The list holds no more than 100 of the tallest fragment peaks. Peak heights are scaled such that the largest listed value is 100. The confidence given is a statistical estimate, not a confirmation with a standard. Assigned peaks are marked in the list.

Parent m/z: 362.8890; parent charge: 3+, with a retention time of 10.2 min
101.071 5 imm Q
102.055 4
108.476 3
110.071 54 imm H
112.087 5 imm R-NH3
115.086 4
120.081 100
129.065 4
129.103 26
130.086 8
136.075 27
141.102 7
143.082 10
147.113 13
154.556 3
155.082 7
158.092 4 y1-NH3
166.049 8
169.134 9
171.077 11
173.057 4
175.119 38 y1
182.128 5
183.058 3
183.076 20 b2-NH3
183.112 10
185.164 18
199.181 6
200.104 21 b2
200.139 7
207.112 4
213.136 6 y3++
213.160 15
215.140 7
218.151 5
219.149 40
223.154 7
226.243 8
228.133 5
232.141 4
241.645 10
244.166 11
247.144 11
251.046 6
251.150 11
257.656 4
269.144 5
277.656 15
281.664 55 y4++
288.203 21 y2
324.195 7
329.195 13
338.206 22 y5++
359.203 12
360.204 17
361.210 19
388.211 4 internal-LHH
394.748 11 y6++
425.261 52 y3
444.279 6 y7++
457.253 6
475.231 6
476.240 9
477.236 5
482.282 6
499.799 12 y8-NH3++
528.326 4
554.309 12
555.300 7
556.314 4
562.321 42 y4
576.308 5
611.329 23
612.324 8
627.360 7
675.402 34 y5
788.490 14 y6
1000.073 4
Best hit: AQVLLHHIR
Assignment confidence: 99%
Explained intensity: 40%; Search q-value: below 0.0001; Observed mass: 1085.645 Da

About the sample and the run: Protease used: trypsin. MS used: Orbitrap Exploris 480.